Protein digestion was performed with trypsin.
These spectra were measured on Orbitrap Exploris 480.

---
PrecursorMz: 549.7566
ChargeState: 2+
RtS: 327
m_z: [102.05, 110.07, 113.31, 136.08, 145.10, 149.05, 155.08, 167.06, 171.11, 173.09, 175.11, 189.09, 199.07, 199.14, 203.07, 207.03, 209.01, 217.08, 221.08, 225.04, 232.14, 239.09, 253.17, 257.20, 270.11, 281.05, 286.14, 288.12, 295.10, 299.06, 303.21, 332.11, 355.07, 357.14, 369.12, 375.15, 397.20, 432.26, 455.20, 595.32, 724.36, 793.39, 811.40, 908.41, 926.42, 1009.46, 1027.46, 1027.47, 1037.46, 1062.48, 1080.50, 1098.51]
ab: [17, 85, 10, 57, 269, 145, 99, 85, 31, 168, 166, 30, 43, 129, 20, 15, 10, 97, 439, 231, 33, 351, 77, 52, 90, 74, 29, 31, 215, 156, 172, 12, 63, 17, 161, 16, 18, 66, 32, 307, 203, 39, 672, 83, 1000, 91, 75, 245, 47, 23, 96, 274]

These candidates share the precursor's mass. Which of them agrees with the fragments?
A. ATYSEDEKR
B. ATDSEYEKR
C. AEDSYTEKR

B, peptide ATDSEYEKR.

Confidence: very strong, 99%
Matched peaks:
303.21  y2
432.26  y3
595.32  y4
724.36  y5
811.40  y6
926.42  y7
1027.47  y8
173.09  b2
288.12  b3
375.15  b4
793.39  y6-H2O
397.20  y6-H2O 2+
908.41  y7-H2O
455.20  y7-NH3 2+
1009.46  y8-H2O
155.08  b2-H2O
270.11  b3-H2O
357.14  b4-H2O
145.10  a2
1098.51  prec
189.09  internal TD-CO
199.07  internal TD-H2O
203.07  internal DS
217.08  internal TD
332.11  internal DSE
102.05  imm. E
136.08  imm. Y